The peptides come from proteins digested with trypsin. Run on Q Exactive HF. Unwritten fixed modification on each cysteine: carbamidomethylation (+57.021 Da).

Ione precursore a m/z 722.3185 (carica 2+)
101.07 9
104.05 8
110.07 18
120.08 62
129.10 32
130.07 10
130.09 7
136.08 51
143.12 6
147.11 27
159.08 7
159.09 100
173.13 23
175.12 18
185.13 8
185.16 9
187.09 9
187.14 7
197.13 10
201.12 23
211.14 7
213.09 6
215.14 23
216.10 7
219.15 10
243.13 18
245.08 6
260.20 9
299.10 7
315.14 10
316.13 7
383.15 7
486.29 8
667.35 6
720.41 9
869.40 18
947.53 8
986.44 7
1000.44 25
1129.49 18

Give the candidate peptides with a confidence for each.
1. GAWEMSDMFEIK, probability 99%

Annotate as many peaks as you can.
101.07 is a2; 104.05 is immonium M; 120.08 is immonium F; 129.10 is y1-H2O; 130.09 is y1-NH3; 147.11 is y1; 159.09 is immonium W; 215.14 is int. EI-CO; 243.13 is int. EI; 260.20 is y2; 315.14 is b3; 316.13 is int. WE; 667.35 is y5; 869.40 is y7; 1000.44 is y8; 1129.49 is y9

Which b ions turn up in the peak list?
b3.

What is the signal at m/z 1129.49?
The ion observed at m/z 1129.49 is y9. It represents the last 9 residues (EMSDMFEIK), charge 1+.

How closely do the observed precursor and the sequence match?
The expected m/z is 722.3178, making the error +1.0 ppm.